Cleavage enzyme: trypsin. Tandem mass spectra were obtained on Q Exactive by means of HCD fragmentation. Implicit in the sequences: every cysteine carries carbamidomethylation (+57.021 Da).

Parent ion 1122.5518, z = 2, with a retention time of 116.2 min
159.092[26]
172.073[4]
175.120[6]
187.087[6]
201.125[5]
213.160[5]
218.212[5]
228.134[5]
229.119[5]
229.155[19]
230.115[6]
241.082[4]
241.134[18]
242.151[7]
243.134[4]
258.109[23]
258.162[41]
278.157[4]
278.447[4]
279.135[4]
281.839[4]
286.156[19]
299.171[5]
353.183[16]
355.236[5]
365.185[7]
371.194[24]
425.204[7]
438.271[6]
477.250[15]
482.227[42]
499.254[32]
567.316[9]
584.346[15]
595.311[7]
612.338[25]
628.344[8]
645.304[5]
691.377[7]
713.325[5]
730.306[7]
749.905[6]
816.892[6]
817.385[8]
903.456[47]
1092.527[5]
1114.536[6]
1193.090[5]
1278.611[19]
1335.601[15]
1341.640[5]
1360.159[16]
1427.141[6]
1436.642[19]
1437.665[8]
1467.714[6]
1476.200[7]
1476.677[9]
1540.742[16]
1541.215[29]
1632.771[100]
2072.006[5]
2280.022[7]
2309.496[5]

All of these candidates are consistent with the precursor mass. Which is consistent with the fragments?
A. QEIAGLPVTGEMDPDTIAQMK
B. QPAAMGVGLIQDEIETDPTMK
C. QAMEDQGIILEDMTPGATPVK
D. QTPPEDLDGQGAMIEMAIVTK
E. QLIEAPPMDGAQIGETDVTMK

The answer is A, QEIAGLPVTGEMDPDTIAQMK. b and y ions matched in the spectrum: 13 for A, 1 for B, 0 for C, 1 for D and 3 for E.

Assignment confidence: very high
Ion assignments:
VT internal 201.125
a2 230.115
b2-NH3 241.082
IAG internal 242.151
EI internal 243.134
b2 258.109
y2 278.157
b3-H2O 353.183
IAGL internal 355.236
b3 371.194
b4-NH3 425.204
y4 477.250
b5-NH3 482.227
b5 499.254
a6 584.346
b6-NH3 595.311
b6 612.338
y6 691.377
y15^2 816.892
y8 903.456
y12 1335.601
b13 1341.640
y13 1436.642
y15 1632.771